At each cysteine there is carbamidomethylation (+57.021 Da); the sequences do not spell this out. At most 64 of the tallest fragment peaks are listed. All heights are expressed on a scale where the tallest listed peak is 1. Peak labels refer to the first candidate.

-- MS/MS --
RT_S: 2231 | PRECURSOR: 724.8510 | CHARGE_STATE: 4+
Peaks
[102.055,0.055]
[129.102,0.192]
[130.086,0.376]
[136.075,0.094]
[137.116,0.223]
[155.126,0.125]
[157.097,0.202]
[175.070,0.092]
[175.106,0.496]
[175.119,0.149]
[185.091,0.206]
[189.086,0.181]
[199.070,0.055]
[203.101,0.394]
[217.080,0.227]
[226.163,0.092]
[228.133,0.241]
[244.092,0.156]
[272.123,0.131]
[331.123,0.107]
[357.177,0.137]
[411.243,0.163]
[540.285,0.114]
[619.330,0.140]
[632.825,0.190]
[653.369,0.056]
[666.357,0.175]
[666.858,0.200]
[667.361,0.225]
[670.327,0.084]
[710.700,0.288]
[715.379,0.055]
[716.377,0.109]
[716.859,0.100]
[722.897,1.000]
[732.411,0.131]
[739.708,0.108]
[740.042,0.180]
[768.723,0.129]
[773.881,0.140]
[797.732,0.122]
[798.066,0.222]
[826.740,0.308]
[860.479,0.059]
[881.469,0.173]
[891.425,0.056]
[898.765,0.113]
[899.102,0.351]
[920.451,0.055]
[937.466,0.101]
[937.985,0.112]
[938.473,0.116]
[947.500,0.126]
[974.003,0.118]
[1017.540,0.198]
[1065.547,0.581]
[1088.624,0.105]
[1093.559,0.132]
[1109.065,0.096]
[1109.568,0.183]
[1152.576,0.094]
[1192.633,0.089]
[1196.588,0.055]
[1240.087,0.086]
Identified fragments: 175.119 y1+, 619.330 y5+, 732.411 y6+, 860.479 y7+, 947.500 y8+, 773.881 y14++, 937.985 y17++, 1065.547 y20++, 710.700 y20+++, 1109.065 y21++, 739.708 y21+++, 1152.576 y22++, 768.723 y22+++, 797.732 y23+++, 826.740 y24+++, 898.765 y26+++, 203.101 b2+, 715.379 y6-NH3+, 185.091 b2-H2O+, 272.123 b3-H2O+, 175.106 a2+, 102.055 immonium E, 740.042 y21+++ M+1, 798.066 y23+++ M+1, 899.102 y26+++ M+1, 1109.568 y21++ M+1
Proposed peptides:
* TTSESSSSPSASLKGPTSQESQLNAMKR | 0.90
PTMs: none
Chemical formula: C116H198N36O48S
Calculated mass: 2895.3880 Da
Bond coverage: 13 of 27
Protein: Integrator complex subunit 12 (INTS12, Q96CB8)
Species: Homo sapiens
Observed mass: 2895.375 Da
Stretches of unproven order: S3-E4, P9-A11, S12-K14, G15-E20, N24-K27

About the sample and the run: This sample is of Homo sapiens origin. enzyme=trypsin. Fragment ions were generated by HCD.